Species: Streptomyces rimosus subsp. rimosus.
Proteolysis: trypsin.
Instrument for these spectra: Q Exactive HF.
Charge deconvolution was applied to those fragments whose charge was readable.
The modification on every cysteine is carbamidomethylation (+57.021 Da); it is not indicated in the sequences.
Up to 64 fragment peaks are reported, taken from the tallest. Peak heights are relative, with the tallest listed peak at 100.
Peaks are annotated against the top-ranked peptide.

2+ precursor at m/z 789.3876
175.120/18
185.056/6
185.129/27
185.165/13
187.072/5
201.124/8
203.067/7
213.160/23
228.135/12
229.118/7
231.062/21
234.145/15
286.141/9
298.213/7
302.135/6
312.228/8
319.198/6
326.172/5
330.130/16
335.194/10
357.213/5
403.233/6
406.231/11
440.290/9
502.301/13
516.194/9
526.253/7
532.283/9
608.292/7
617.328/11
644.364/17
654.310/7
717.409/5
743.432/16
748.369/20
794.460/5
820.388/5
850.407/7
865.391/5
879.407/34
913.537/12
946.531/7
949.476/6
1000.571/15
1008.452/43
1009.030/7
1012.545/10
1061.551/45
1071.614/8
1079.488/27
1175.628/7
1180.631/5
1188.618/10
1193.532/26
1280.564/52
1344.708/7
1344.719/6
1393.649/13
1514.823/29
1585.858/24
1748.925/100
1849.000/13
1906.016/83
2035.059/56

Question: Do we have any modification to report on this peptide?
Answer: Negative.

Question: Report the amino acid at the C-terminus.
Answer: R (arginine).

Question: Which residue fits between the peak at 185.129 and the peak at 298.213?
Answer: The step is 113.084; leucine or isoleucine (L/I) has residue mass 113.084 and matches it.

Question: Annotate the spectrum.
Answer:
- 175.120: y1
- 403.233: y3
- 502.301: y4
- 617.328: y5
- 748.369: y6
- 879.407: y7
- 1008.452: y8
- 1079.488: y9
- 1193.532: y10
- 1280.564: y11
- 1393.649: y12
- 185.129: b2
- 298.213: b3

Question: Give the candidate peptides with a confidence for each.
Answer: ALLSNAEMMDVLDR, almost certain

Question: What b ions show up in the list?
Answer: b2 and b3.

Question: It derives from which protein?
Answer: Pyrimidine-nucleoside phosphorylase (pdp, A0ABY3YZG9), residues 132 to 145.